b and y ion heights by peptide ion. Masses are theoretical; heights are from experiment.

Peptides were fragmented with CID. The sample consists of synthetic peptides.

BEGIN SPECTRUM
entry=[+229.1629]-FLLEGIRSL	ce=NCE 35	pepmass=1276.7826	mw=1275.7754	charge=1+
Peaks
375.235,1.0 (y3)
377.239,14.0 (b1)
488.319,2.0 (y4)
490.323,43.0 (b2)
545.341,100.0 (y5)
603.407,49.0 (b3)
674.383,5.0 (y6)
732.449,85.0 (b4)
787.467,10.0 (y7)
789.471,77.0 (b5)
900.551,11.0 (y8)
902.555,72.0 (b6)
1058.656,89.0 (b7)
1145.688,37.0 (b8)
END SPECTRUM

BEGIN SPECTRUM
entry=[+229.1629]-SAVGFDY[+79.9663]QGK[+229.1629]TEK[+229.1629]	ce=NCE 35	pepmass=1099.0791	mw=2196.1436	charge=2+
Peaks
317.202,3.0 (b1)
376.276,13.0 (y1)
388.239,15.0 (b2)
487.308,22.0 (b3)
505.318,6.0 (y2)
544.329,14.0 (b4)
606.366,12.0 (y3)
691.398,12.0 (b5)
696.370,10.0 (y7++)
753.884,1.0 (y8++)
796.400,2.0 (b10++)
806.425,100.0 (b6)
827.418,2.0 (y9++)
846.924,3.0 (b11++)
855.929,12.0 (y10++)
905.463,7.0 (y11++)
911.445,6.0 (b12++)
940.982,18.0 (y12++)
963.624,14.0 (y4)
1020.645,53.0 (y5)
1148.704,5.0 (y6)
1177.513,8.0 (b8)
1234.534,5.0 (b9)
1391.734,59.0 (y7)
1506.760,8.0 (y8)
1591.792,8.0 (b10)
1653.829,5.0 (y9)
1692.840,3.0 (b11)
1710.850,22.0 (y10)
1809.919,6.0 (y11)
1821.882,10.0 (b12)
1880.956,4.0 (y12)
END SPECTRUM

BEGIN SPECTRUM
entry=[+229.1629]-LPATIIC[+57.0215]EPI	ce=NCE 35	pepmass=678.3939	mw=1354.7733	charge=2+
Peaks
229.155,40.0 (y2)
343.254,26.0 (b1)
358.197,5.0 (y3)
440.307,1.0 (b2)
511.344,8.0 (b3)
518.228,29.0 (y4)
612.392,59.0 (b4)
631.312,20.0 (y5)
725.476,30.0 (b5)
744.396,3.0 (y6)
838.560,39.0 (b6)
845.444,4.0 (y7)
916.481,2.0 (y8)
998.591,18.0 (b7)
1013.534,14.0 (y9)
1127.633,100.0 (b8)
END SPECTRUM

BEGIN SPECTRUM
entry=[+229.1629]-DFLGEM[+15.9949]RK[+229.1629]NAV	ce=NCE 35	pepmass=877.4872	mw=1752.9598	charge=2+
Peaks
345.197,8.9 (b1)
482.284,3.8 (y6++)
492.266,3.8 (b2)
546.805,2.5 (y7++)
605.350,8.9 (b3)
631.858,1.3 (y9++)
660.424,3.8 (y4)
662.371,2.5 (b4)
705.392,100.0 (y10++)
726.408,5.1 (b8++)
783.429,13.9 (b9++)
791.414,24.0 (b5)
816.525,2.5 (y5)
818.948,26.6 (b10++)
963.561,11.4 (y6)
1094.550,1.3 (b7)
1149.625,5.1 (y8)
1262.709,1.3 (y9)
1409.777,7.6 (y10)
END SPECTRUM

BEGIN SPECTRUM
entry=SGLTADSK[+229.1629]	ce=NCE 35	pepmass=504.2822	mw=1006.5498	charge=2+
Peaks
145.061,2.0 (b2)
258.145,15.0 (b3)
359.193,38.0 (b4)
375.713,25.0 (y5++)
376.276,70.0 (y1)
430.230,36.0 (b5)
432.255,13.0 (y6++)
463.308,57.0 (y2)
545.257,27.0 (b6)
578.335,100.0 (y3)
632.289,20.0 (b7)
649.372,71.0 (y4)
750.419,33.0 (y5)
END SPECTRUM